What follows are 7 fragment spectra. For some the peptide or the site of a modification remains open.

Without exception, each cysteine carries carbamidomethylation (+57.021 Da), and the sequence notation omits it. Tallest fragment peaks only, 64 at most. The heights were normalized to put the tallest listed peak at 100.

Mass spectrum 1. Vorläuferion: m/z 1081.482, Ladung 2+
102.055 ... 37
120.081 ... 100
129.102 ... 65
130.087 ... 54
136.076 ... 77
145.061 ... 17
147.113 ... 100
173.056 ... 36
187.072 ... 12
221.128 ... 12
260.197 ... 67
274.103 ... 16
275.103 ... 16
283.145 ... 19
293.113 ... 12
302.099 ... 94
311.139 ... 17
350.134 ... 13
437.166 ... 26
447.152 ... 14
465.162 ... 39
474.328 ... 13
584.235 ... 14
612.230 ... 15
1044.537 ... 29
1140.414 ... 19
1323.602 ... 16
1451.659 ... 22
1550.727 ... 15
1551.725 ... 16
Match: DGEYFVEYDGENTFTILK with a sodium ion in place of a proton (+21.982 Da); the site is not settled (90%)
Peak identities: E immonium = 102.055; F immonium = 120.081; y1-H2O = 129.102; y1-NH3 = 130.087; Y immonium = 136.076; a2 = 145.061; y1 = 147.113; b2 = 173.056; internal GE = 187.072; y2 = 260.197; a3 = 274.103; internal EY-H2O = 275.103; internal YF-CO = 283.145; internal EY = 293.113; b3 = 302.099; internal YF = 311.139; internal GEY = 350.134; a4 = 437.166; b4-H2O = 447.152; b4 = 465.162; y4 = 474.328; a5 = 584.235; b5 = 612.230; y9 = 1044.537; y12 = 1451.659; y13 = 1550.727; y13+i = 1551.725

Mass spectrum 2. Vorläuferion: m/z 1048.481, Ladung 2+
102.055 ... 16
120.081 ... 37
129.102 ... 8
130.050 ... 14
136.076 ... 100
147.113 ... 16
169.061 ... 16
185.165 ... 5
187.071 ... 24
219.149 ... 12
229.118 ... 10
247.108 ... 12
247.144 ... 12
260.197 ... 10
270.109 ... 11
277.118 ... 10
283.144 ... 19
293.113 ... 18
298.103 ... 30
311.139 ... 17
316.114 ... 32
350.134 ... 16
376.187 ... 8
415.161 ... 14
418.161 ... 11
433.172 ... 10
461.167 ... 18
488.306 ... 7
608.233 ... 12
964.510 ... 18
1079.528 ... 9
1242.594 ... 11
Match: EGEYFVEYDGGNTFN[Deamidated]ILK (80%); EGEYFVEYDGGN[Deamidated]TFNILK (5%); something else (15%)
Peak identities (top candidate): a1 = 102.055; F immonium = 120.081; y1-H2O = 129.102; Y immonium = 136.076; y1 = 147.113; b2-H2O = 169.061; b2 = 187.071; internal FV-CO = 219.149; internal VE = 229.118; internal FV = 247.144; y2 = 260.197; internal YF-CO = 283.144; internal EY = 293.113; b3-H2O = 298.103; internal YF = 311.139; b3 = 316.114; internal GEY = 350.134; internal FVE = 376.187; b4-H2O = 461.167; y4 = 488.306; b5-H2O = 608.233; y9 = 964.510; y10 = 1079.528; y11 = 1242.594

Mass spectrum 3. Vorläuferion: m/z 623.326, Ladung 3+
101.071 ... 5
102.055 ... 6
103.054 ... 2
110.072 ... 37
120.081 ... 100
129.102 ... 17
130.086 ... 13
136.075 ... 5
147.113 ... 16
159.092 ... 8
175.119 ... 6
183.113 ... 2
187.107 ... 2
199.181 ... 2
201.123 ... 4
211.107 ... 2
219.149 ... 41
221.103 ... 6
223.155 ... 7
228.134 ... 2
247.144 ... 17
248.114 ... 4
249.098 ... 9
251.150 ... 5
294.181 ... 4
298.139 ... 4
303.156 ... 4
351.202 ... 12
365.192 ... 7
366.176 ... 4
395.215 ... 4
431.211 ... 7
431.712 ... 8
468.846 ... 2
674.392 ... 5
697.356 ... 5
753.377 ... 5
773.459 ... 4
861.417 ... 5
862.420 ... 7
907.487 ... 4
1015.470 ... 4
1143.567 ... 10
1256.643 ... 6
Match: VFVEHIDVLENSLGFK with a sodium ion in place of a proton (+21.982 Da) (unlocalised) (90%)
Peak identities: E immonium = 102.055; H immonium = 110.072; F immonium = 120.081; y1-H2O = 129.102; y1-NH3 = 130.086; y1 = 147.113; internal SL-H2O = 183.113; internal SL = 201.123; a2 = 219.149; internal HI-CO = 223.155; b2 = 247.144; internal HI = 251.150; y2 = 294.181; y3 = 351.202; internal VEH = 366.176; b7²⁺ = 431.712; y12²⁺ = 697.356; y8 = 907.487; y10 = 1143.567; y11 = 1256.643

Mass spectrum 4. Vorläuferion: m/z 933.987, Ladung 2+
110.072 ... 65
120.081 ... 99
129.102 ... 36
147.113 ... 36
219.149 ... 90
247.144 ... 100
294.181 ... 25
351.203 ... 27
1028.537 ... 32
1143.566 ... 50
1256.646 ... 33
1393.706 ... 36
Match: VFVQHIDVLENSLGFK, carrying a sodium ion in place of a proton (+21.982 Da) at an undetermined site (90%)
Peak identities: H immonium = 110.072; F immonium = 120.081; y1-H2O = 129.102; y1 = 147.113; a2 = 219.149; b2 = 247.144; y2 = 294.181; y3 = 351.203; y9 = 1028.537; y10 = 1143.566; y11 = 1256.646; y12 = 1393.706

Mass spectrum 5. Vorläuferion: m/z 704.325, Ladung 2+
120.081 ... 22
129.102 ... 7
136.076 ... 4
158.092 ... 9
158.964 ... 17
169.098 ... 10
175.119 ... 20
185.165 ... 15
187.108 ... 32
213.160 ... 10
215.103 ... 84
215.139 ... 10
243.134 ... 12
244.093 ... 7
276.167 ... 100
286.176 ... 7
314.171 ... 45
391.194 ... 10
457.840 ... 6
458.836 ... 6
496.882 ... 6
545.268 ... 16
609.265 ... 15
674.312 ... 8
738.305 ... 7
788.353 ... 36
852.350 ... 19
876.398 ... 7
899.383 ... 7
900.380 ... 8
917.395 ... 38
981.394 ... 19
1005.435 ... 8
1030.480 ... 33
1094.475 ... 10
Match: VDVLENQ[Deamidated]AM[Oxidation]DTR (95%)
Peak identities: y1-NH3 = 158.092; y1 = 175.119; internal VL-CO = 185.165; a2 = 187.108; internal VL = 213.160; b2 = 215.103; internal LE-CO = 215.139; internal LE = 243.134; internal EN = 244.093; y2 = 276.167; a3 = 286.176; b3 = 314.171; y3 = 391.194; y5-CH4SO = 545.268; y5 = 609.265; y6-CH4SO = 674.312; y6 = 738.305; y7-CH4SO = 788.353; y7 = 852.350; y8-CH4SO = 917.395; y8 = 981.394; y9-CH4SO = 1030.480; y9 = 1094.475

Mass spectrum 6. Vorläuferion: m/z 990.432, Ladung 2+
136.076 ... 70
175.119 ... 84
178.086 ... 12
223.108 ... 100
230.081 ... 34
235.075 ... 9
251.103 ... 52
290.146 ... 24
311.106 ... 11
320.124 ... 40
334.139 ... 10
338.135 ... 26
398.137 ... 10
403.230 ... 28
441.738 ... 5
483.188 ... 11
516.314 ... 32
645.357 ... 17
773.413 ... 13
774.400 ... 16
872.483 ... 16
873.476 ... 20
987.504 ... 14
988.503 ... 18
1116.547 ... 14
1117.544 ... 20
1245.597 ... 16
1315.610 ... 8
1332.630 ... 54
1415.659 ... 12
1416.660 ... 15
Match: SYSYM[Oxidation]SQ[Deamidated]EDVQELLDR (55%); SYSYM[Oxidation]SQEDVQ[Deamidated]ELLDR (40%)
Peak identities (top candidate): Y immonium = 136.076; y1 = 175.119; a2 = 223.108; internal M[Oxidation]S = 235.075; b2 = 251.103; y2 = 290.146; internal YM[Oxidation] = 311.106; b3-H2O = 320.124; b3 = 338.135; internal SYM[Oxidation] = 398.137; y3 = 403.230; b4-H2O = 483.188; y4 = 516.314; y5 = 645.357; y6 = 773.413; y7 = 872.483; y8 = 987.504; y9 = 1116.547; y10 = 1245.597; y11-NH3 = 1315.610; y11 = 1332.630; y12-CH4SO = 1415.659; y12-CH4SO+i = 1416.660

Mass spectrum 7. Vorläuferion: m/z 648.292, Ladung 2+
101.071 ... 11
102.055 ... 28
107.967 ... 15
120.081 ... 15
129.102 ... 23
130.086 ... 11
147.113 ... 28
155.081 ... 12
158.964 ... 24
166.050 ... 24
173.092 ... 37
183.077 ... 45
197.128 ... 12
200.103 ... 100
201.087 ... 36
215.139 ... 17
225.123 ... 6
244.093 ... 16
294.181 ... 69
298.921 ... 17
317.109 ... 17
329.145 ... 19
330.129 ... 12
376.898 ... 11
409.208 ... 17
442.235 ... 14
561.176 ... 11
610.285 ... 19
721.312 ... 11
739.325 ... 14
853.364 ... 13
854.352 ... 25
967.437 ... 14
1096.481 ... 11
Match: AQEIDQ[Deamidated]SNDFK (95%); AQEIDQSN[Deamidated]DFK (5%)
Peak identities (top candidate): Q immonium = 101.071; E immonium = 102.055; F immonium = 120.081; y1-H2O = 129.102; y1-NH3 = 130.086; y1 = 147.113; b2-NH3 = 183.077; b2 = 200.103; y2 = 294.181; internal SND = 317.109; b3 = 329.145; y3 = 409.208; y5 = 610.285; y6-H2O = 721.312; y6 = 739.325; y7 = 854.352; y8 = 967.437; y9 = 1096.481

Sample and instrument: Taxon: Rattus norvegicus. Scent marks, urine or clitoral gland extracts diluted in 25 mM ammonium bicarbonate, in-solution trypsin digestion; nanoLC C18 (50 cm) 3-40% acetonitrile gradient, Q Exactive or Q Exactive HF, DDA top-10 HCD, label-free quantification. Enzyme: trypsin.